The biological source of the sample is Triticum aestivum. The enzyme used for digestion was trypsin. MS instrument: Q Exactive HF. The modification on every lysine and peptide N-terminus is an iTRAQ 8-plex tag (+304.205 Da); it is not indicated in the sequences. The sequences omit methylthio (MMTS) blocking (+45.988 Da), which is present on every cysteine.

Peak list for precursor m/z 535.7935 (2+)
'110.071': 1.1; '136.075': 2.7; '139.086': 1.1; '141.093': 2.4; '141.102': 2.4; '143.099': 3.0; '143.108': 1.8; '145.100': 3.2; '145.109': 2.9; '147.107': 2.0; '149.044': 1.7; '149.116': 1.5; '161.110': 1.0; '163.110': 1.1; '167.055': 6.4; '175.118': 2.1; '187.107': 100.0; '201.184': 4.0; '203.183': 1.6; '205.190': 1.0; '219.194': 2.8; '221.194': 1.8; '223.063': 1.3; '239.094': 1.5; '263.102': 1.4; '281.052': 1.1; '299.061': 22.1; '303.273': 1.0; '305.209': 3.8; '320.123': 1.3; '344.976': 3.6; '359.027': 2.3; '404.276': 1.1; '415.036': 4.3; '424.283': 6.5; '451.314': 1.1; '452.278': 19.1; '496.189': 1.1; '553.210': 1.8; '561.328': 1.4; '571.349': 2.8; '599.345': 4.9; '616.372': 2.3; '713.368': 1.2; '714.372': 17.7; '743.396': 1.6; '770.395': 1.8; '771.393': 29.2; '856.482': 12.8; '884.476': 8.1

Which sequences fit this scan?
FFDGLPA
Est. probability: 0.90

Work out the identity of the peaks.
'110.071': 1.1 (none); '136.075': 2.7 (none); '139.086': 1.1 (none); '141.093': 2.4 (none); '141.102': 2.4 (none); '143.099': 3.0 (none); '143.108': 1.8 (none); '145.100': 3.2 (none); '145.109': 2.9 (none); '147.107': 2.0 (none); '149.044': 1.7 (none); '149.116': 1.5 (none); '161.110': 1.0 (none); '163.110': 1.1 (none); '167.055': 6.4 (none); '175.118': 2.1 (none); '187.107': 100.0 (y2); '201.184': 4.0 (none); '203.183': 1.6 (none); '205.190': 1.0 (none); '219.194': 2.8 (none); '221.194': 1.8 (none); '223.063': 1.3 (none); '239.094': 1.5 (none); '263.102': 1.4 (int FD); '281.052': 1.1 (none); '299.061': 22.1 (none); '303.273': 1.0 (none); '305.209': 3.8 (whole tag); '320.123': 1.3 (int FDG); '344.976': 3.6 (none); '359.027': 2.3 (none); '404.276': 1.1 (none); '415.036': 4.3 (none); '424.283': 6.5 (a1); '451.314': 1.1 (none); '452.278': 19.1 (b1); '496.189': 1.1 (none); '553.210': 1.8 (none); '561.328': 1.4 (none); '571.349': 2.8 (a2); '599.345': 4.9 (b2); '616.372': 2.3 (none); '713.368': 1.2 (none); '714.372': 17.7 (b3); '743.396': 1.6 (a4); '770.395': 1.8 (none); '771.393': 29.2 (b4); '856.482': 12.8 (a5); '884.476': 8.1 (b5)

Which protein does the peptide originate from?
diaminopimelate decarboxylase (CFC21_082617, A0A9R1L576), residues 478 to 484 (other genes whose proteins hold it: 2).

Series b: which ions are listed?
b1, b2, b3, b4 and b5.